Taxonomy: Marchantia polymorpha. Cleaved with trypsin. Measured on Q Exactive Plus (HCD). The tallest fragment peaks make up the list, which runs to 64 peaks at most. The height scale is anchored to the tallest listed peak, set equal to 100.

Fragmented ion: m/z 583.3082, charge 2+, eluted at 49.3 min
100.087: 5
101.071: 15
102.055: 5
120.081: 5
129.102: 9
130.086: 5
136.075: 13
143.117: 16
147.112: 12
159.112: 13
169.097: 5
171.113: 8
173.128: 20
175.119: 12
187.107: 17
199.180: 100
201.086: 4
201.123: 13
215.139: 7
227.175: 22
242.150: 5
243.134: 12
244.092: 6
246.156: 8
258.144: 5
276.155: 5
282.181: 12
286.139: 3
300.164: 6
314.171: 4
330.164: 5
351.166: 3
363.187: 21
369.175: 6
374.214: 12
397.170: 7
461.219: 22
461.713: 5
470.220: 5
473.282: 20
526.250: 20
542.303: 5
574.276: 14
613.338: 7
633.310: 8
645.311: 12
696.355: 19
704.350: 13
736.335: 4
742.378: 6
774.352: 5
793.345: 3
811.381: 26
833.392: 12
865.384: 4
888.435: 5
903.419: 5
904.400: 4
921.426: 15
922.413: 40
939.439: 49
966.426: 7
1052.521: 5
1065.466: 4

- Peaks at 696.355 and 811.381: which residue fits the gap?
  They sit 115.026 apart, and that matches aspartate (D) (residue mass 115.027).

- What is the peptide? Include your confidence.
  LIQDGLYSEK - 0.99

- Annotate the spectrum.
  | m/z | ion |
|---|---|
| 199.18 | a2 |
| 939.44 | y8 |
| 922.41 | y8-NH3 |
| 811.38 | y7 |
| 227.18 | b2 |
| 461.22 | y8-H2O 2+ |
| 363.19 | y3 |
| 526.25 | y4 |
| 696.36 | y6 |
| 143.12 | int. GL-CO |
| 101.07 | imm. Q |
| 921.43 | y8-H2O |
| 136.08 | imm. Y |
| 147.11 | y1 |
| 129.10 | y1-H2O |
| 171.11 | int. GL |
| 244.09 | int. QD |
| 1052.52 | y9 |
| 461.71 | y8-NH3 2+ |
| 102.06 | imm. E |
| 470.22 | y8 2+ |
| 276.16 | y2 |
| 130.09 | y1-NH3 |
| 242.15 | int. IQ |
| 258.14 | y2-H2O |
| 286.14 | int. DGL |

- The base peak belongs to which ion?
  Peak at m/z 199.180, assigned a2: the first 2 residues (LI), charge 1+, minus CO.

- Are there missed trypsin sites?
  None were missed.

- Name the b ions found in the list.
  b2.